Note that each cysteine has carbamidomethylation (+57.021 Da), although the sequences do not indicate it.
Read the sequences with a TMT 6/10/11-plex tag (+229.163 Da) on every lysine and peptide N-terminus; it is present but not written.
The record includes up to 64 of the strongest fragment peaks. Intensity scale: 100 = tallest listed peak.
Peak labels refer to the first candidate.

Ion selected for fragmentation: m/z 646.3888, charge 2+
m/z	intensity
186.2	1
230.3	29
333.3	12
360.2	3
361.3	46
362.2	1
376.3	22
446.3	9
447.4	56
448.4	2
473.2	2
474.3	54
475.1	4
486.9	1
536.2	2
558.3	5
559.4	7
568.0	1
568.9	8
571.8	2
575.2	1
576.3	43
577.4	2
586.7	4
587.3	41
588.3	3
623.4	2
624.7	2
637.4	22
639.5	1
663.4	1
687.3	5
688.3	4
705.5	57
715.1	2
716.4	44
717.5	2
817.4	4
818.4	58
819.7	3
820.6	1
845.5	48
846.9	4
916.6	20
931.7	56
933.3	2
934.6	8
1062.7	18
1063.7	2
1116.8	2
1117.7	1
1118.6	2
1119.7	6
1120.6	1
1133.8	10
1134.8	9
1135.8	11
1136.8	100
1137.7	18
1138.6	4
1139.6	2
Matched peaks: 376.3 [y1], 447.4 [y2], 576.3 [y3], 705.5 [y4], 818.4 [y5], 931.7 [y6], 361.3 [b1], 474.3 [b2], 587.3 [b3], 716.4 [b4], 845.5 [b5], 916.6 [b6], 558.3 [y3-H2O], 687.3 [y4-H2O], 333.3 [a1], 446.3 [a2], 817.4 [a5], 637.4 [precursor-H2O(2+)], 362.2 [b1 13C], 448.4 [y2 13C], 475.1 [b2 13C], 577.4 [y3 13C], 588.3 [b3 13C], 717.5 [b4 13C]
Peptide call: MLLEEAK (0.99)
PTMs: only the fixed ones; Elemental formula: C52[13C]8H104N10[15N]2O16S; Monoisotopic mass: 1290.7623 Da; Cleavages seen: 6 of 6; Protein match: T-complex protein 1 subunit epsilon (PAPYR_797, A0ABQ8UUH6); Species: Paratrimastix pyriformis; Neutral mass: 1290.763 Da; Stretches of unproven order: none

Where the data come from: The sample is from Paratrimastix pyriformis. Conditions of this sample: material: cells; tmt channels: differential centrifugation subcellular fractions (LOPIT). Proteins were subjected to digestion with trypsin. Acquisition: CID on Orbitrap Fusion. Fragment m/z values are accurate only to about 0.5.